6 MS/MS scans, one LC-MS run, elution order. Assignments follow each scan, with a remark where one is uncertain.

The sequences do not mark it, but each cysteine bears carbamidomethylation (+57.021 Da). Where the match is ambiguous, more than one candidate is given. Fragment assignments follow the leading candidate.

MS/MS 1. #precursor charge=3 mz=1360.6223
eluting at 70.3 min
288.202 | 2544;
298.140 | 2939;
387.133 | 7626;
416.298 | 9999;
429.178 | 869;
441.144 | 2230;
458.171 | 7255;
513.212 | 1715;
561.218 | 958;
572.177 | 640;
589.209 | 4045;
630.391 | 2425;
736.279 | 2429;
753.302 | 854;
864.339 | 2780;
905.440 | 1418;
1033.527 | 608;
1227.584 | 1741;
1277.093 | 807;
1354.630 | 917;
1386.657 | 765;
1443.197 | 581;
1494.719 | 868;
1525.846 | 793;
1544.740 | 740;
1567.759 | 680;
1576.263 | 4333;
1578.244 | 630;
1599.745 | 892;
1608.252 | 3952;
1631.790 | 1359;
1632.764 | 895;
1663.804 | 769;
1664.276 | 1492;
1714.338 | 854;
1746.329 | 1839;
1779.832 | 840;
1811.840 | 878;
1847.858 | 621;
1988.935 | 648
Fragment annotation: y3 416.298 | b3 387.133 | b4 458.171 | y28-CH4SO++ 1576.263 | b5 589.209 | y28++ 1608.252 | int. PEA 298.140 | b7 864.339 | b6 736.279 | y5 630.391 | y21++ 1227.584 | y7 905.440 | a5 561.218 | parent-NH3+++ 1354.630 | y28-NH3++ 1599.745 | int. PEAM 429.178 | y12 1494.719 | y16 1988.935 | y8 1033.527
Best hit: CPEAMFQPSFLGMESAGIHETTYNSIM[Oxidation]KCDVDIRK via the M+1 peak (confidence 0.85)
Mods: oxidation on M27; Molecular formula: C174H272N46O57S5; Backbone bonds with an ion: 12 of 34; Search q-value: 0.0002

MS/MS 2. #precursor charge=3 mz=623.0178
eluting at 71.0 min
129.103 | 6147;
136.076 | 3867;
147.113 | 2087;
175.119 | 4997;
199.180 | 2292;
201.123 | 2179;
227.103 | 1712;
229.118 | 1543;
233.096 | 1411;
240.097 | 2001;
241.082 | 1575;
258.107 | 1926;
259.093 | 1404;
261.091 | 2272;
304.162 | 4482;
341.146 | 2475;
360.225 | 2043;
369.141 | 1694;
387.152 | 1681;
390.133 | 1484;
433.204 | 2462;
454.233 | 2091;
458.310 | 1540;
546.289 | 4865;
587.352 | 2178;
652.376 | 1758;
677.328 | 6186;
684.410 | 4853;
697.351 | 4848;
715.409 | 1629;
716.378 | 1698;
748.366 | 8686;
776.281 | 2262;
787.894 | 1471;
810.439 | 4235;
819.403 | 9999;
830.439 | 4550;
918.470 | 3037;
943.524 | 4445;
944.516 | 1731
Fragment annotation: y1-H2O 129.103 | b6 697.351 | y7 830.439 | y8 943.524 | b7 810.439 | int. PEN 341.146 | a2 201.123 | y5 587.352 | int. PENL 454.233 | y1 147.113 | y3 360.225 | y6 715.409 | b2 229.118
Best hit: DLKPENLLLDQNLNVK via the M+1 peak (confidence 0.99)
Mods: none; Molecular formula: C82H140N22O27; Backbone bonds with an ion: 9 of 15; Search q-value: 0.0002

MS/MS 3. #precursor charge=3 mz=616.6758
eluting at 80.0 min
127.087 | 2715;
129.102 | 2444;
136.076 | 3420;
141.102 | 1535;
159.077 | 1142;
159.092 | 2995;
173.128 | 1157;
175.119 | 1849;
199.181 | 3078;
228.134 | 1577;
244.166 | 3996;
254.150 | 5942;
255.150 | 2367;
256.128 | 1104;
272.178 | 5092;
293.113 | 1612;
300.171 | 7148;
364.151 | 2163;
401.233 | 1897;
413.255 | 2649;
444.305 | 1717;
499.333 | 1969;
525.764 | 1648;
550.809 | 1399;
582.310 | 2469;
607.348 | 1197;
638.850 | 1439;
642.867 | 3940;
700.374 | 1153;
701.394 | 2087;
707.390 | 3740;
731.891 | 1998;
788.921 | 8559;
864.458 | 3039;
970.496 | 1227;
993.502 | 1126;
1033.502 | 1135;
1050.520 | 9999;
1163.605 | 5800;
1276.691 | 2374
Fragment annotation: y9 1050.520 | int. LW 300.171 | b3-H2O 254.150 | y10 1163.605 | int. LW-CO 272.178 | y2 244.166 | Y immonium 136.076 | y7 864.458 | W immonium 159.092 | int. ILW 413.255 | y10++ 582.310 | y1-H2O 129.102 | y11 1276.691 | y6 701.394 | y12++ 731.891 | y4 499.333 | y9++ 525.764 | int. EY 293.113 | y11++ 638.850 | b2 159.077 | y9-NH3 1033.502 | y8 993.502
Best hit: ASILWLIGEYSDRVPK via the M+1 peak (confidence 0.99)
Mods: none; Molecular formula: C86H135N21O24; Backbone bonds with an ion: 10 of 15; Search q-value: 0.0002

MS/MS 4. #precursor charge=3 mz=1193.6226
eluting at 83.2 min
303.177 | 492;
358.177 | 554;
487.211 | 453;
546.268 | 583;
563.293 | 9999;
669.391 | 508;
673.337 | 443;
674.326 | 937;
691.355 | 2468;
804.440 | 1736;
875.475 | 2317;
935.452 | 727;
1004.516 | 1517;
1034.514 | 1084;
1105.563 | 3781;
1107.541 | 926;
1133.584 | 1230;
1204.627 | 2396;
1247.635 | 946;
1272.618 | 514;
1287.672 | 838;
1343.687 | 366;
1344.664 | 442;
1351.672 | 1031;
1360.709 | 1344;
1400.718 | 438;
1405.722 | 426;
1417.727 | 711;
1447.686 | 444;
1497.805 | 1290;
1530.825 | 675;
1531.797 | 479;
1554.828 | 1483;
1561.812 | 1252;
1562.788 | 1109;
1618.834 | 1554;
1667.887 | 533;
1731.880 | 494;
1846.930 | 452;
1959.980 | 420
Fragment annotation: y4 563.293 | y9 1105.563 | y5 691.355 | y10 1204.627 | y7 875.475 | y6 804.440 | y14 1618.834 | y8 1004.516 | y14-CH4SO 1554.828 | b13 1360.709 | y13-CH4SO 1497.805 | y13 1561.812 | b11 1133.584 | b10 1034.514 | y11 1351.672 | b12 1247.635 | b7-H2O 674.326 | b26++ 1287.672 | b9 935.452 | b14 1417.727 | b15 1530.825 | y4-NH3 546.268 | int. PLM[Oxidation] 358.177 | b18 1731.880 | y2 303.177 | b19 1846.930 | b14-NH3 1400.718 | b20 1959.980 | b13-NH3 1343.687
Best hit: GFSGETIKDVVNIGIGGSDLGPLM[Oxidation]VTEALQPYQR via the M+1 peak (confidence 0.90)
Mods: oxidation on M24; Molecular formula: C157H253N41O52S; Backbone bonds with an ion: 20 of 33; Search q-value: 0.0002

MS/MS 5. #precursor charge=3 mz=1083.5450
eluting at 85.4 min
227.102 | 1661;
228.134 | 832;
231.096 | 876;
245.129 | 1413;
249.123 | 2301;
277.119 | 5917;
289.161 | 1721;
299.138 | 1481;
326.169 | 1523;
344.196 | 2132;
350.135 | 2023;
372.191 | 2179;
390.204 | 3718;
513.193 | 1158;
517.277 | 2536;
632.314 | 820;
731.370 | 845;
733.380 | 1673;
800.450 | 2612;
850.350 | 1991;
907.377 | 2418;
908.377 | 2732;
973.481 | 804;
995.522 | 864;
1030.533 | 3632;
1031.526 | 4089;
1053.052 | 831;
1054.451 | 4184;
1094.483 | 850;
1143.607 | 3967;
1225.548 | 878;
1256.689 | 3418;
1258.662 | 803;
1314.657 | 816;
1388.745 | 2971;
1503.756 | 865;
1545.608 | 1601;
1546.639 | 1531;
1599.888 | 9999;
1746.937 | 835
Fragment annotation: y14 1599.888 | b2 277.119 | y10 1143.607 | b3 390.204 | y9 1030.533 | y11 1256.689 | y14++ 800.450 | y4 517.277 | a2 249.123 | b3-H2O 372.191 | int. PFV 344.196 | int. YAD 350.135 | y2 289.161 | int. FP 245.129 | y18++ 995.522 | y6 731.370 | y15 1746.937 | y19++ 1053.052
Best hit: EFLYYADIQDGN[Deamidated]AFPFVILGNKVDVENR via the M+1 peak (confidence 0.50) / EFLYYADIQDGNAFPFVILGNKVDVENR via the M+2 peak (confidence 0.35)

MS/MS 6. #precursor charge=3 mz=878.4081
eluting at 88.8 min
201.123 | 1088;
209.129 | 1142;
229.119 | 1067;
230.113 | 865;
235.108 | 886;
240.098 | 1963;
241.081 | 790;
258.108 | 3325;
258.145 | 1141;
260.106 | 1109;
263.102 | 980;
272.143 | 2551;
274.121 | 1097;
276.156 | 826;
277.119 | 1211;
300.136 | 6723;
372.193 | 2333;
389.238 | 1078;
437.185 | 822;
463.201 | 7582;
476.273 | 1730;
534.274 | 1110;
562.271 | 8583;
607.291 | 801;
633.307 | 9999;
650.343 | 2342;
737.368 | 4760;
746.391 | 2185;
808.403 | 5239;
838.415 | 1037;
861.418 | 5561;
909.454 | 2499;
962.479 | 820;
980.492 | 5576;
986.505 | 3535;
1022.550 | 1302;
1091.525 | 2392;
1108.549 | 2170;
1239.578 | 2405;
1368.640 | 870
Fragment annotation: b5 633.307 | b4 562.271 | b3 463.201 | b2 300.136 | y10 980.492 | b7 861.418 | y8 808.403 | y7 737.368 | int. EQ 258.108 | a2 272.143 | y12 1239.578 | y11-NH3 1091.525 | y6 650.343 | b6 746.391 | y11 1108.549 | int. EQ-H2O 240.098 | y4 476.273 | int. FE 277.119 | y2-H2O 258.145 | a4 534.274 | int. MQ 260.106 | int. SL 201.123 | y3 389.238 | int. LD 229.119 | int. DF 263.102 | int. DF-CO 235.108 | y13 1368.640 | int. QT 230.113 | y2 276.156 | y10-H2O 962.479
Best hit: [Delta:H(2)C(2)]-LCYVALDFEQEMQTAASSSSLEK (confidence 0.90)
Mods: an acetaldehyde adduct on the N-terminus; Backbone bonds with an ion: 16 of 22; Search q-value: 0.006

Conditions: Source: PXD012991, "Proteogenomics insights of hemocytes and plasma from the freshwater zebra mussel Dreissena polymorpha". Sample: Dreissena polymorpha. Digestion: trypsin. MS instrument: Q Exactive.